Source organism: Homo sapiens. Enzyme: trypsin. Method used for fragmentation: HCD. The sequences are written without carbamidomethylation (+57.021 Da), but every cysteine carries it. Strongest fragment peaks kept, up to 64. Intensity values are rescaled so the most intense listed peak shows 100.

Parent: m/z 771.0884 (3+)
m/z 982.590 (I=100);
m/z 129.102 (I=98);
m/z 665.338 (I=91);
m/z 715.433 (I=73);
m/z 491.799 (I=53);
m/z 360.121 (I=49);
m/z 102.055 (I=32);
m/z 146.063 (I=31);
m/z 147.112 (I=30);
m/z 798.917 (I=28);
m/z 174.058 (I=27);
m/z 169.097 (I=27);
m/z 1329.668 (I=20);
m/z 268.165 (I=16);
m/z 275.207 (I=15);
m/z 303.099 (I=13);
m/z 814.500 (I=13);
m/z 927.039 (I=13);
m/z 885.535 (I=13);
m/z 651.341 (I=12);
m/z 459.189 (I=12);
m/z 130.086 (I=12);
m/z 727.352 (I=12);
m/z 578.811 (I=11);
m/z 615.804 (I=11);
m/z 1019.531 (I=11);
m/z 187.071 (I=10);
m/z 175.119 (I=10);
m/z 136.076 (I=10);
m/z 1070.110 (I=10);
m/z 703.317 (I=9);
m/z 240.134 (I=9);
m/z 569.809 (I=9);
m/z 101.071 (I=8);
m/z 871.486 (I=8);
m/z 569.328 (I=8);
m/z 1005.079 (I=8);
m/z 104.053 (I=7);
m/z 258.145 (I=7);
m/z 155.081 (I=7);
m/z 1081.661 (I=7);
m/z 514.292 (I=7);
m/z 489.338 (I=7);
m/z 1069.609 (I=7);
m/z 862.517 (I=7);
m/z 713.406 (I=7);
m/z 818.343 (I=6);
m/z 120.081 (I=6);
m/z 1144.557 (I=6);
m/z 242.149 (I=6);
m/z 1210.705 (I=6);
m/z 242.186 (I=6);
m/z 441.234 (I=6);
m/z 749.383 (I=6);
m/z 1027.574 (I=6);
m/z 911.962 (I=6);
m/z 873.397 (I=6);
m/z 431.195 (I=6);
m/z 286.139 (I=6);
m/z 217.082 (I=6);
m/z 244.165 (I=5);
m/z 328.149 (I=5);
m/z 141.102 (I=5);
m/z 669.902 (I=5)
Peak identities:
| m/z | ion |
|---|---|
| 982.590 | y9 |
| 129.102 | y1-H2O |
| 665.338 | b11^2+ |
| 715.433 | y6 |
| 491.799 | y9^2+ |
| 360.121 | b3 |
| 102.055 | Imm-E |
| 146.063 | a1 |
| 147.112 | y1 |
| 798.917 | b14^2+ |
| 174.058 | b1 |
| 169.097 | internal-PA |
| 1329.668 | b11 |
| 268.165 | internal-VPA |
| 275.207 | y2 |
| 303.099 | b2 |
| 814.500 | y7 |
| 927.039 | y16^2+ |
| 885.535 | y8 |
| 459.189 | b4 |
| 130.086 | y1-NH3 |
| 615.804 | b10^2+ |
| 187.071 | internal-EG |
| 1070.110 | y19^2+ isotope |
| 240.134 | internal-EK-H2O |
| 569.328 | internal-PETLK |
| 1005.079 | y18^2+ |
| 104.053 | Imm-M |
| 258.145 | internal-EK |
| 1081.661 | y10 |
| 489.338 | y4 |
| 1069.609 | y19^2+ |
| 862.517 | y15^2+ |
| 713.406 | y19^3+ |
| 1210.705 | y11 |
| 242.186 | internal-LK |
| 441.234 | internal-PETL |
| 749.383 | b13^2+ |
| 911.962 | b16^2+ |
| 431.195 | a4 |
| 286.139 | internal-EGV |
| 328.149 | internal-PET |
| 141.102 | internal-PA-CO |
| 669.902 | y12^2+ |
Match: (+42.01)-MEGVEEKKKEVPAVPETLKK [99%]
Elemental formula: C102H175N25O33S; Mass error: -3.1 ppm; Share of listed intensity explained: 85%; Protein match: Large ribosomal subunit protein uL30 (RPL7, P18124); Position in protein: 1-20; Species: Homo sapiens; Order not shown by the fragments: E6-K8, P15-E16, T17-L18